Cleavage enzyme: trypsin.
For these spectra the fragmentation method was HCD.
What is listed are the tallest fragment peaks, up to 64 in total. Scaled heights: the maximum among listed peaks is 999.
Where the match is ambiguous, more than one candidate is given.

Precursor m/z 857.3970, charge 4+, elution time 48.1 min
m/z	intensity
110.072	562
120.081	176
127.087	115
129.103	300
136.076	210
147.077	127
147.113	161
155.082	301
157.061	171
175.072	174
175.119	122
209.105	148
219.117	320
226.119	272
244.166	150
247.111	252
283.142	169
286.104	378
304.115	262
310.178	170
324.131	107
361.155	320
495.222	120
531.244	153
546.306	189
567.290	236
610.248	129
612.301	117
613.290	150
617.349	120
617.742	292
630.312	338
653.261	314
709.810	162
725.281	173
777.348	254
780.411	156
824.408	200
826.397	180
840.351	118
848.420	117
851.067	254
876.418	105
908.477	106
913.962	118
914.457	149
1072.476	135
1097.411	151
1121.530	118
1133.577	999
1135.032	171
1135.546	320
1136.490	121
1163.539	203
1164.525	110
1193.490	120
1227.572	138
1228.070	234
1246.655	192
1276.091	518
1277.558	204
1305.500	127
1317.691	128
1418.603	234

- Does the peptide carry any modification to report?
  Yes. Present: oxidation on M7.

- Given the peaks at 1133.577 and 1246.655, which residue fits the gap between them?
  A gap of 113.078 fits leucine or isoleucine (L/I), residue mass 113.084.

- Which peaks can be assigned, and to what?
  - y_1 +K, 147.113
- y_2 +Y, 310.178
- y_4 +HV, 546.306
- y_5 +A, 617.349
- y_6 +Y, 780.411
- y_7 +Q, 908.477
- y_9 +PQ, 1133.577
- y_9(2+), 567.290
- y_10 +L, 1246.655
- y_11 +A, 1317.691
- y_15(2+), 913.962
- y_19(2+), 1135.032
- y_20(2+) +G, 1163.539
- y_22(2+) +GA, 1227.572
- y_23(2+) +P, 1276.091
- y_23(3+), 851.067
- b_2 +SS, 175.072
- b_3 +E, 304.115
- b_5 +IN, 531.244
- b_6 +V, 630.312
- b_7 +M[Oxidation], 777.348
- b_8 +V, 876.418
- y_1-H2O, 129.103
- b_2-H2O, 157.061
- b_3-H2O, 286.104
- b_6-H2O, 612.301
- b_6-NH3, 613.290
- a_2, 147.077
- a_8, 848.420
- int PG-CO, 127.087
- int PG, 155.082
- int HA, 209.105
- int VM[Oxidation]-CO, 219.117
- int PQ, 226.119
- int VM[Oxidation], 247.111
- int PGAG, 283.142
- int GEH, 324.131
- int NVM[Oxidation], 361.155
- int PGAGPD, 495.222
- imm. H, 110.072
- imm. Y, 136.076
- y_15(2+) M+1, 914.457
- y_22(2+) M+1, 1228.070

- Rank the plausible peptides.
    SSEINVM[Oxidation]VPGAGPDDDWGEHALPQQYAHVYK [0.99]

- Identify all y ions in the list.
  y1, y2, y4, y5, y6, y7, y9, y10, y11, y15, y19, y20, y22 and y23.